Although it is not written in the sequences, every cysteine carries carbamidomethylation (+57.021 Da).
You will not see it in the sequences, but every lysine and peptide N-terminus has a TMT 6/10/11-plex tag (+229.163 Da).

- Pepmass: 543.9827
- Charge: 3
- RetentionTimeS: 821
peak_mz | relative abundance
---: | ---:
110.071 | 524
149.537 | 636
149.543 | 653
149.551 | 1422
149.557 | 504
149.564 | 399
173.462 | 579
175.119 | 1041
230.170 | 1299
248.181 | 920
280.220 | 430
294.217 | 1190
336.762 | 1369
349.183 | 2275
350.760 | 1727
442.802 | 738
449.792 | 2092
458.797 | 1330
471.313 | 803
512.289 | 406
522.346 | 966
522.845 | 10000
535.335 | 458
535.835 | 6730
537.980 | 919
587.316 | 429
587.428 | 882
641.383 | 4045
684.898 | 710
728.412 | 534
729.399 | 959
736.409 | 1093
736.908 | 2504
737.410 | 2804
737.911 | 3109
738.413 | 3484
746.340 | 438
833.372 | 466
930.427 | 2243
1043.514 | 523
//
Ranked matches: {"KLPSGPQDSSR": "very strong, 99%"}
PTMs: only the fixed ones; Cleavages seen: 8 of 10; Protein match: USP6 N-terminal-like protein (USP6NL, Q92738); Position in protein: 452-462; Neutral mass: 1628.926 Da; Order not shown by the fragments: P6-D8
Annotation: 175.119 y1, 230.170 whole tag, 294.217 b1++, 349.183 y3, 350.760 b2++, 442.802 b4++, 471.313 b5++, 537.980 parent-H2O+++, 587.428 b1, 641.383 b8++, 684.898 b9++, 728.412 b10++, 746.340 y7, 833.372 y8, 930.427 y9, 1043.514 y10

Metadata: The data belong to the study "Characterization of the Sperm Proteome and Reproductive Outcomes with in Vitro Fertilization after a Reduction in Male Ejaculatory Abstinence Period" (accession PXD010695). Derived from Homo sapiens. Digested with trypsin. Instrument = Orbitrap Fusion; fragmentation = HCD.